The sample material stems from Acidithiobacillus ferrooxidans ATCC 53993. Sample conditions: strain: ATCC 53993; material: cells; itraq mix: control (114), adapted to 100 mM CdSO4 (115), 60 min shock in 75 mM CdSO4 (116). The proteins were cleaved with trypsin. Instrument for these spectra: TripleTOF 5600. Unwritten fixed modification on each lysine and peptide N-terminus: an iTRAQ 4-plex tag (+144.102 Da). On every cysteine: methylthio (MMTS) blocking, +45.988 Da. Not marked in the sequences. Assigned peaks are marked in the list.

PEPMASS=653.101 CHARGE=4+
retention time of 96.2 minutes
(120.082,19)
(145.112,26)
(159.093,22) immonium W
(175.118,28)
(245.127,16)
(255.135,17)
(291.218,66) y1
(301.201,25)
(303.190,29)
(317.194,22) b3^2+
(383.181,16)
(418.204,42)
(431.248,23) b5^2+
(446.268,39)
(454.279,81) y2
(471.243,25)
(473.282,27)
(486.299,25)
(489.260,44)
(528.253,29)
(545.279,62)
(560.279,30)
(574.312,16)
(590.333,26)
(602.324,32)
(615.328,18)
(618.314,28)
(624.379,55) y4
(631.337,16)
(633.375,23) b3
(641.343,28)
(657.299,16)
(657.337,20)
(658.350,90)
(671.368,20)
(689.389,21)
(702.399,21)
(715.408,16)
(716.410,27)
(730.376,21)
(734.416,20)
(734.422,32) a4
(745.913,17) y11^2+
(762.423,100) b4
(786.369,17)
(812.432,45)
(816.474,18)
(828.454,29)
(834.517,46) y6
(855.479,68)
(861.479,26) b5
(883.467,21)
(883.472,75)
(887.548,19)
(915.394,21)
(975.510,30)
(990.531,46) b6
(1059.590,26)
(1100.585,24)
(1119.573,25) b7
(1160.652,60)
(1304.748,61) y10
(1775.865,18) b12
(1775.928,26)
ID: SKEEVEEWAQRDPIGIYK
Probability correct: 99%
Modified residues: only the fixed ones
Chemical formula: C109[13C]9H185N28[15N]3O35
Share of listed intensity explained: 32%
Bonds covered: 10 of 17
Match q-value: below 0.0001
Source protein: Pyruvate dehydrogenase E1 component subunit alpha (pdhA, B7JAH9)
Residues: 252-269
Organism: Acidithiobacillus ferrooxidans